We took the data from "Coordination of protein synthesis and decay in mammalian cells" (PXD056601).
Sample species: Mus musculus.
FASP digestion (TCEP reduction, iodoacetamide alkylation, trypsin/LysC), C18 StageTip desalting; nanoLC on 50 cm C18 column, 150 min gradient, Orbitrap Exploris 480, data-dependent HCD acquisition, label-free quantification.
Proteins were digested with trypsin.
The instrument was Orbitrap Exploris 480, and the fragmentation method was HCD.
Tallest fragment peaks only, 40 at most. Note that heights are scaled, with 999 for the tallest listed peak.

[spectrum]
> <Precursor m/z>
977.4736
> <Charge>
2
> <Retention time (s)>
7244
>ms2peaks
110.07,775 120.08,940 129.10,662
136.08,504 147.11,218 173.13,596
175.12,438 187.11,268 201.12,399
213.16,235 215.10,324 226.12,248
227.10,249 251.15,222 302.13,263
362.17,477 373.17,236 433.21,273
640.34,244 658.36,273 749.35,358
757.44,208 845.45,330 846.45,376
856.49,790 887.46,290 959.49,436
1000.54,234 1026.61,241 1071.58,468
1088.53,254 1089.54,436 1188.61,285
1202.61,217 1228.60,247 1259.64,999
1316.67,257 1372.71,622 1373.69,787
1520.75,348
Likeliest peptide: YGMTEIGMALSNPLTEAR
Match probability: 0.90
Modified residues: none; Monoisotopic mass: 1952.9336 Da; Share of listed intensity explained: 21%; Cleavages seen: 6 of 17; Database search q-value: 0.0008; Organism: Mus musculus; Precursor neutral mass: 1952.933 Da; Stretches of unproven order: Y1-I6, S11-A17
Ions assigned:
m/z 136.08: imm(Y)
m/z 175.12: y1
m/z 302.13: internal TEA
m/z 887.46: y8
m/z 1000.54: y9
m/z 1071.58: y10
m/z 1202.61: y11
m/z 1259.64: y12